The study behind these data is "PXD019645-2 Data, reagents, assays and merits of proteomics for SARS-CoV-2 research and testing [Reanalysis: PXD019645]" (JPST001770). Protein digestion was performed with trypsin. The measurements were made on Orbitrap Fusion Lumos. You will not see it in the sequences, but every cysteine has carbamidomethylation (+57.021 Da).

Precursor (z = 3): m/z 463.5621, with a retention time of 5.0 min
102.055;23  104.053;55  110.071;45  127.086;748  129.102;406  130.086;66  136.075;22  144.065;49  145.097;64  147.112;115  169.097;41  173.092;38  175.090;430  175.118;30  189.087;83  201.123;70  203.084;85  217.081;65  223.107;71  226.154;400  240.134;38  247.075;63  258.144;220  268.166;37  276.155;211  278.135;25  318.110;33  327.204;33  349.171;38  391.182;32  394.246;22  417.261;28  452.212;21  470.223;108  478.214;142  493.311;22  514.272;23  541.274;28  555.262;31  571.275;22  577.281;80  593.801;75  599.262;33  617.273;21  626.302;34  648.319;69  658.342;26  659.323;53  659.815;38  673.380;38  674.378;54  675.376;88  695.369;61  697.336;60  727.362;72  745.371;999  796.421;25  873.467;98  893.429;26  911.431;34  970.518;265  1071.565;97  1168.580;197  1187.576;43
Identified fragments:
| m/z | ion |
|---|---|
| 147.112 | y1 |
| 276.155 | y2 |
| 391.182 | y3 |
| 478.214 | y4 |
| 577.281 | y5 |
| 648.319 | y6 |
| 745.371 | y7 |
| 873.467 | y8 |
| 970.518 | y9 |
| 1071.565 | y10 |
| 593.801 | y11^2 |
| 659.323 | y12^2 |
| 203.084 | b2 |
| 318.110 | b3 |
| 129.102 | y1-18 |
| 130.086 | y1-17 |
| 258.144 | y2-18 |
| 727.362 | y7-18 |
| 1168.580 | y11-18 |
| 175.090 | a2 |
| 169.097 | int PA |
| 189.087 | int DT-28 |
| 217.081 | int DT |
| 226.154 | int PK |
| 247.075 | int MD |
| 268.166 | int PAV |
| 327.204 | int TPK |
| 394.246 | int PKPA |
| 470.223 | int PAVSD |
| 493.311 | int PKPAV |
| 599.262 | int PAVSDE |
| 102.055 | E immonium |
| 104.053 | M immonium |
Best match: AMDTPKPAVSDEK
Match confidence: near certain, 99%
Elemental formula: C58H97N15O22S
Precursor error: -0.6 ppm
Cleavages seen: 12 of 12
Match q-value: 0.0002
Measured neutral mass: 1387.664 Da